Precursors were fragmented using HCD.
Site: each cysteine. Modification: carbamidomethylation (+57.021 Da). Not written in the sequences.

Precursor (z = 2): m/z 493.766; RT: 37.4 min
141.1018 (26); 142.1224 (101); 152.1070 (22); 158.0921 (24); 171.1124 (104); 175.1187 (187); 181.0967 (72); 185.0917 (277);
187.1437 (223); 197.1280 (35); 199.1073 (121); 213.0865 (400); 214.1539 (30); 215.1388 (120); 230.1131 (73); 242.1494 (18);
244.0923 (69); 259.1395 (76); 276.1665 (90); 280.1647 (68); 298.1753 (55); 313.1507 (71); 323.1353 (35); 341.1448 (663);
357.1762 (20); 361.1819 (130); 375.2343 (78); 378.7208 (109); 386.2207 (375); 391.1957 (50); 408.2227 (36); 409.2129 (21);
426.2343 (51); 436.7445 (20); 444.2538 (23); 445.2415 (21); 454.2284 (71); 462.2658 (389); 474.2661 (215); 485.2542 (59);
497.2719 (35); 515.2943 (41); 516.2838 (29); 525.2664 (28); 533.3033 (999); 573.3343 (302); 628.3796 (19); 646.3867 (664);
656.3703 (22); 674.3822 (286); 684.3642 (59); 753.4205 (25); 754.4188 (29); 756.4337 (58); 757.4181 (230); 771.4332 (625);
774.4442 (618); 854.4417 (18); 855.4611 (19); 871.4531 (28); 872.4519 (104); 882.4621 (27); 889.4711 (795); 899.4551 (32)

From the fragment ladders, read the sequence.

Neutral mass 985.517 Da (precursor m/z 493.766, 2+).

Take water plus a proton (19.018) as the start and read the y series from the C-terminus:
y1 175.1187: +156.1009 = R
y2 276.1665: +101.0478 = T
y3 375.2343: +99.0678 = V
y4 462.2658: +87.0315 = S
y5 533.3033: +71.0375 = A
y6 646.3867: +113.0834 = L/I
y7 774.4442: +128.0575 = Q
y8 889.4711: +115.0269 = D
From: last y ion; to: whole peptide (MH+); difference: 97.05 = P

The b-ion series, read from the N-terminus, with a start of 1.007 (one proton):
b2 213.0865: +212.0792 = a gap, perhaps D + P
b3 341.1448: +128.0583 = Q
b4 454.2284: +113.0836 = L/I
b5 525.2664: +71.0380 = A

Match = PDQLASVTR, mass (calc.) = 985.519 Da. Telling L from I takes more than these masses.

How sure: confident
Annotated peaks: 158.0921 = y1-NH3, 175.1187 = y1, 185.0917 = a2, 213.0865 = b2, 214.1539 = QL-CO internal, 242.1494 = QL internal, 244.0923 = DQ internal, 259.1395 = y2-NH3, 276.1665 = y2, 313.1507 = a3, 323.1353 = b3-H2O, 341.1448 = b3, 357.1762 = DQL internal, 375.2343 = y3, 378.7208 = y7-H2O(2+), 426.2343 = a4, 444.2538 = y4-H2O, 445.2415 = y8(2+), 454.2284 = b4, 462.2658 = y4, 485.2542 = precursor-NH3(2+), 497.2719 = a5, 515.2943 = y5-H2O, 525.2664 = b5, 533.3033 = y5, 628.3796 = y6-H2O, 646.3867 = y6, 756.4337 = y7-H2O, 757.4181 = y7-NH3, 774.4442 = y7, 871.4531 = y8-H2O, 872.4519 = y8-NH3, 889.4711 = y8